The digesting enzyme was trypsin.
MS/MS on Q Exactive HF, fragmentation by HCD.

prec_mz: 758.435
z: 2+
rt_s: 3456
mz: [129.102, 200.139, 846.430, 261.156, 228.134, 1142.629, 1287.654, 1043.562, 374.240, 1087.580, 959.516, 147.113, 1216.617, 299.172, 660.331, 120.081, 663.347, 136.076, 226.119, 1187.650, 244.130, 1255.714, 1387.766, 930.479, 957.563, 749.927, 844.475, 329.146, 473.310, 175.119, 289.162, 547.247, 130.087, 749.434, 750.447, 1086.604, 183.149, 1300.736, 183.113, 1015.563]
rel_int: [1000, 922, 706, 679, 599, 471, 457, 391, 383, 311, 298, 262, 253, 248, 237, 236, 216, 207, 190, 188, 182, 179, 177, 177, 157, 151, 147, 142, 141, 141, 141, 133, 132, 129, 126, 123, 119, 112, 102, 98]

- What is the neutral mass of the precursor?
  It comes to 1514.855 Da, via (m/z − 1.00728) × 2.

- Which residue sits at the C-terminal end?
  Lysine, K.

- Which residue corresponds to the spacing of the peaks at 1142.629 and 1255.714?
  The residue matching the gap of 113.085 is leucine or isoleucine (L/I), residue mass 113.084.

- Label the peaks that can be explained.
  147.113 = y1 +K, 261.156 = y2 +N, 374.240 = y3 +I, 473.310 = y4 +V, 844.475 = y7 +EEL, 957.563 = y8 +L, 1086.604 = y9 +E, 1187.650 = y10 +T, 1300.736 = y11 +L, 1387.766 = y12 +S, 930.479 = b8, 1043.562 = b9 +L, 1142.629 = b10 +V, 1255.714 = b11 +I, 129.102 = y1-H2O, 130.087 = y1-NH3, 244.130 = y2-NH3, 1015.563 = a9, 749.434 = prec-H2O 2+, 749.927 = prec-NH3 2+

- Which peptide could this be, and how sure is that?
  KSLTELEELVINK
Posterior probability: 99%
Probable second peptide in the scan: NIAEQISVLEENR [z=2] - 175.119 = y1, 228.134 = b2, 289.162 = y2, 299.172 = b3, 547.247 = y4, 660.331 = y5, 846.430 = y7, 959.516 = y8, 1087.580 = y9, 1216.617 = y10, 1287.654 = y11